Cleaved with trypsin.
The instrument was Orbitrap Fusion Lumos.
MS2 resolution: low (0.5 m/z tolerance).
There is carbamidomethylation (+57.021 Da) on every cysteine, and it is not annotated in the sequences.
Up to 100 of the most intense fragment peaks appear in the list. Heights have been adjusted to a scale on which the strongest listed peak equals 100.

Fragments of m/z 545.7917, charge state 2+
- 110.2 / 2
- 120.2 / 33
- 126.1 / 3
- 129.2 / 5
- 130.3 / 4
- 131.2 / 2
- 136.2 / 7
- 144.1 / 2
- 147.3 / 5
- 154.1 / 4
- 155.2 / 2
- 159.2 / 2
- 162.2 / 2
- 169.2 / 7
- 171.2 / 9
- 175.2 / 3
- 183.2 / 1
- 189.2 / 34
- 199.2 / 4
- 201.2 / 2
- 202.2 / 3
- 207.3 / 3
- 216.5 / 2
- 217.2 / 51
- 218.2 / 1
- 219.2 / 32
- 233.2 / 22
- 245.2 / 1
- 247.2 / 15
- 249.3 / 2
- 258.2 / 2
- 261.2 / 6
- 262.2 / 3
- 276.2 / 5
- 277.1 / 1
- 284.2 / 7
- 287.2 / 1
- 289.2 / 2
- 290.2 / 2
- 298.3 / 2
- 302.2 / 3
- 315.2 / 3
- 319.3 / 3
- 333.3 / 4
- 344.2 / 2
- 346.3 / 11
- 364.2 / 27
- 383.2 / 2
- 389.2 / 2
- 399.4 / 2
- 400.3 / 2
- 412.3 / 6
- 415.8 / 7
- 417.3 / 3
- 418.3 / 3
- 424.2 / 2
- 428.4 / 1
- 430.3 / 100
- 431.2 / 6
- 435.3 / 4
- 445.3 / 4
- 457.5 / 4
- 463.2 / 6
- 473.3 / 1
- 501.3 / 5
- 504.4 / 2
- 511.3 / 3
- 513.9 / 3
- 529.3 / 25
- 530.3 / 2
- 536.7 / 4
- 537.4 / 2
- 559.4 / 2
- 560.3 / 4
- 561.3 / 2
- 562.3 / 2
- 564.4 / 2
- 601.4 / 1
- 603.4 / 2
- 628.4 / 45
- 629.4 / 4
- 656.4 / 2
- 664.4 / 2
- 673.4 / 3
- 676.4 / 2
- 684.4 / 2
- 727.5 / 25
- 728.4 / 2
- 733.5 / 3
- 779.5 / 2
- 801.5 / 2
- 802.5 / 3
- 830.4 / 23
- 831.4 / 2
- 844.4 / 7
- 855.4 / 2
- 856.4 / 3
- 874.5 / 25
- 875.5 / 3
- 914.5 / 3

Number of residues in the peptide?
The peptide has 10 residues.

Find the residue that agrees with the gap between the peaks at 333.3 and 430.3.
The spacing of 97.0 matches proline (P), whose residue mass is 97.1.

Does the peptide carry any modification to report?
Negative.

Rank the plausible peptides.
SEFVVVPGEK (99%)

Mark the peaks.
120.2,Imm-F
129.2,y1-H2O
147.3,y1
189.2,a2
217.2,b2
276.2,y2
333.3,y3
346.3,b3-H2O
364.2,b3
412.3,y4-H2O
430.3,y4
431.2,y4 M+1
435.3,a4
445.3,b4-H2O
463.2,b4
511.3,y5-H2O
529.3,y5
530.3,y5 M+1
628.4,y6
629.4,y6 M+1
727.5,y7
728.4,y7 M+1
874.5,y8
875.5,y8 M+1

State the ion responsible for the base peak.
The ion y4 accounts for m/z 430.3: the last 4 residues (PGEK), charge 1+.